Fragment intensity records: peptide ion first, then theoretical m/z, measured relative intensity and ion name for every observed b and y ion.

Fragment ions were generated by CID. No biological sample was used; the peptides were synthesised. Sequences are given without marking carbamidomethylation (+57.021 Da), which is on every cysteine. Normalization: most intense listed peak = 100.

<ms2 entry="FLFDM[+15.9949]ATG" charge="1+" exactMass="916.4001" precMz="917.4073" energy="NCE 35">
<mzs>395.159 408.228 510.186 523.255 657.255 670.291 741.328 770.339 842.375</mzs>
<intensities>4 4 8 13 23 29 100 4 87</intensities>
<annotation>"y(4)" "b(3)" "y(5)" "b(4)" "y(6)" "b(5)" "b(6)" "y(7)" "b(7)"</annotation>
</ms2>

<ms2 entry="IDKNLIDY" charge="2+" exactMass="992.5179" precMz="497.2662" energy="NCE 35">
<mzs>182.081 229.118 297.108 357.213 406.729 410.192 471.256 523.276 584.340 637.319 697.424 765.414 812.451 880.441</mzs>
<intensities>72 12 81 2 40 11 3 1 20 3 100 23 100 8</intensities>
<annotation>"y(1)" "b(2)" "y(2)" "b(3)" "b(7)++" "y(3)" "b(4)" "y(4)" "b(5)" "y(5)" "b(6)" "y(6)" "b(7)" "y(7)"</annotation>
</ms2>

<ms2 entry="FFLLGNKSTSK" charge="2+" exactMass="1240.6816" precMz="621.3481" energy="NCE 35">
<mzs>234.145 295.144 335.193 361.196 408.228 417.738 422.225 474.280 521.312 547.814 548.295 550.320 578.334 664.362 692.377 721.384 820.472 834.468 907.504 947.552 1008.551 1095.583</mzs>
<intensities>4 64 4 2 50 8 9 66 7 18 5 7 2 13 1 100 3 74 5 48 5 7</intensities>
<annotation>"y(2)" "b(2)" "y(3)" "y(7)++" "b(3)" "y(8)++" "y(4)" "y(9)++" "b(4)" "y(10)++" "b(10)++" "y(5)" "b(5)" "y(6)" "b(6)" "y(7)" "b(7)" "y(8)" "b(8)" "y(9)" "b(9)" "b(10)"</annotation>
</ms2>

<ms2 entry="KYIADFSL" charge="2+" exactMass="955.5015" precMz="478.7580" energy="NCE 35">
<mzs>219.134 292.166 366.202 369.695 405.250 413.211 552.266 591.314 665.350 738.382 825.414 828.414</mzs>
<intensities>38 8 43 2 56 28 38 56 8 57 100 2</intensities>
<annotation>"y(2)" "b(2)" "y(3)" "b(6)++" "b(3)" "b(7)++" "y(5)" "b(5)" "y(6)" "b(6)" "b(7)" "y(7)"</annotation>
</ms2>

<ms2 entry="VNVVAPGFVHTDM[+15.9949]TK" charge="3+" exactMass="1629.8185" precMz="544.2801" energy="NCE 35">
<mzs>214.119 313.187 395.196 412.255 483.293 526.247 574.774 610.292 611.271 637.367 659.827 709.361 766.382</mzs>
<intensities>37 29 7 9 6 4 21 54 89 3 100 83 16</intensities>
<annotation>"b(2)" "b(3)" "y(3)" "b(4)" "b(5)" "y(9)++" "y(10)++" "y(11)++" "y(5)" "b(7)" "y(12)++" "y(13)++" "y(14)++"</annotation>
</ms2>

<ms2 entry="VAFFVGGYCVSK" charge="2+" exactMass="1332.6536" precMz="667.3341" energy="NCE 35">
<mzs>234.145 318.181 333.213 465.250 493.244 564.318 582.281 621.340 656.307 678.361 713.329 770.350 841.424 869.419 1001.455 1016.487 1100.523 1163.555 1187.555</mzs>
<intensities>3 9 2 26 11 32 31 11 6 1 22 100 6 39 3 16 7 6 4</intensities>
<annotation>"y(2)" "b(3)" "y(3)" "b(4)" "y(4)" "b(5)" "y(10)++" "b(6)" "y(5)" "b(7)" "y(6)" "y(7)" "b(8)" "y(8)" "b(9)" "y(9)" "b(10)" "y(10)" "b(11)"</annotation>
</ms2>

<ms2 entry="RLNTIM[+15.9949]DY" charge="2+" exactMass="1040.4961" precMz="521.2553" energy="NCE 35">
<mzs>182.081 270.192 297.108 299.687 373.205 384.235 430.718 444.144 485.283 557.228 598.367 658.275 745.403 772.318 860.429</mzs>
<intensities>35 3 72 2 13 10 45 81 12 9 100 7 83 3 78</intensities>
<annotation>"y(1)" "b(2)" "y(2)" "b(5)++" "b(6)++" "b(3)" "b(7)++" "y(3)" "b(4)" "y(4)" "b(5)" "y(5)" "b(6)" "y(6)" "b(7)"</annotation>
</ms2>